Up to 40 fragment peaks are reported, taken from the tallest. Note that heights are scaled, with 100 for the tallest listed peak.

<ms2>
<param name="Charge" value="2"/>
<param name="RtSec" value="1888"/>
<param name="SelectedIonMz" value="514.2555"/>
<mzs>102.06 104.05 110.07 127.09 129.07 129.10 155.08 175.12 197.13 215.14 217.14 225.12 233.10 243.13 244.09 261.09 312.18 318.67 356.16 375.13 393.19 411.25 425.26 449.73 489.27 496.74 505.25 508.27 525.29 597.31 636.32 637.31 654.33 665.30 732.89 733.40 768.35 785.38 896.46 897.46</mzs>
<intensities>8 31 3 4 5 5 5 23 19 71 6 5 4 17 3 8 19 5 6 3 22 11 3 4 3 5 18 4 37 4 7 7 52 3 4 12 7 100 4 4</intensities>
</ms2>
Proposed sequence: EIMENVHR
Probability: 99%
PTMs: none
Molecular formula: C42H70N14O14S
Share of listed intensity explained: 84%
Neutral mass: 1026.496 Da
Peaks accounted for: 102.06 = a1+, 104.05 = imm M, 110.07 = imm H, 175.12 = y1+, 215.14 = a2+, 225.12 = b2-H2O+, 233.10 = int. ME-CO, 243.13 = b2+, 244.09 = int. EN, 261.09 = int. ME, 312.18 = y2+, 318.67 = y5-H2O++, 356.16 = b3-H2O+, 393.19 = y6++, 411.25 = y3+, 449.73 = y7++, 505.25 = precursor-H2O++, 508.27 = y4-NH3+, 525.29 = y4+, 636.32 = y5-H2O+, 637.31 = y5-NH3+, 654.33 = y5+, 768.35 = y6-NH3+, 785.38 = y6+

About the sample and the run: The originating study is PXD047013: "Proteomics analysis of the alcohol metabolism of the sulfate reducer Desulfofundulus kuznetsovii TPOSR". Organism(s): Desulfofundulus sp. TPOSR. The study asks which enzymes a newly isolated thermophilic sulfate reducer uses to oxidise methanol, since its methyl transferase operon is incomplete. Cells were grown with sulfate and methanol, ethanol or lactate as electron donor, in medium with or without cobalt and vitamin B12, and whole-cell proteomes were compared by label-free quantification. Sample conditions: strain: TPOSR (DSM 110707); genome: GCF_011393055.1; material: cells; treatment: lactate (20 mM) as electron donor; time: mid-exponential phase. Protein cleavage by trypsin. Setup: Orbitrap Exploris 480, HCD.